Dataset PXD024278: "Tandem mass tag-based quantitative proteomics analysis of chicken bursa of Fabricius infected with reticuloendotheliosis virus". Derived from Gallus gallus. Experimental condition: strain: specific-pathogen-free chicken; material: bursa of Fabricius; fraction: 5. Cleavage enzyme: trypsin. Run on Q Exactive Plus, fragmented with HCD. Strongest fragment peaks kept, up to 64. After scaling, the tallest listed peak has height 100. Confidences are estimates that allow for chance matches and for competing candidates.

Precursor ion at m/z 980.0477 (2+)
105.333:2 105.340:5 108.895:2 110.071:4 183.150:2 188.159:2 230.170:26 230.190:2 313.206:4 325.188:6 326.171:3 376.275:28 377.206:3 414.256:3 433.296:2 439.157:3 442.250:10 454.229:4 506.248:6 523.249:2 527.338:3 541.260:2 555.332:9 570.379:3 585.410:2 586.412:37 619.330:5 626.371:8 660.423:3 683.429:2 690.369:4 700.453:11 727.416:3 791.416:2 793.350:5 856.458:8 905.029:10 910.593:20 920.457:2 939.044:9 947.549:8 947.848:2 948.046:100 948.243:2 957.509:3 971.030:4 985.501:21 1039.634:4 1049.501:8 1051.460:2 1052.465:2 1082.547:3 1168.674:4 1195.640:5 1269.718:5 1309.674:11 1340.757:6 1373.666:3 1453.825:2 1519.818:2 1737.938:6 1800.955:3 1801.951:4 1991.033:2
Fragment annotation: precursor-CH4SO++ = 948.046 | y3 = 586.412 | y1 = 376.275 | cleaved tag = 230.170 | b7-CH4SO = 985.501 | y6 = 910.593 | b10-CH4SO = 1309.674 | y4 = 700.453 | b2-CH4SO = 442.250 | b3-CH4SO = 555.332 | b4-CH4SO = 626.371 | b7 = 1049.501 | b6-CH4SO = 856.458 | int(PLN) = 325.188 | b2 = 506.248 | y10 = 1340.757 | y9 = 1269.718 | b3 = 619.330 | b9-CH4SO = 1195.640 | int(EPLN) = 454.229 | y7 = 1039.634 | precursor-H2O++ = 971.030 | y8 = 1168.674 | b4 = 690.369 | b10 = 1373.666 | y11++ = 727.416 | b8-CH4SO = 1082.547 | b1 = 377.206 | y4-NH3 = 683.429 | b12-CH4SO = 1519.818 | b6 = 920.457 | b5 = 791.416
Likeliest peptide: (tmt)-M(ox)EIATEEPLNPIK(tmt)
Match confidence: firm
Also possible: none found
Modified residues: a TMT 6/10/11-plex tag on the N-terminus, oxidation on M1 and a TMT 6/10/11-plex tag on K13
Calculated mass: 1958.0800 Da
Precursor mass error: +0.4 ppm
Share of listed intensity explained: 77%
Backbone bonds with an ion: 10 of 12
From protein: inorganic diphosphatase (PPA2, A0A8V0XKR9)
Protein positions: 111-123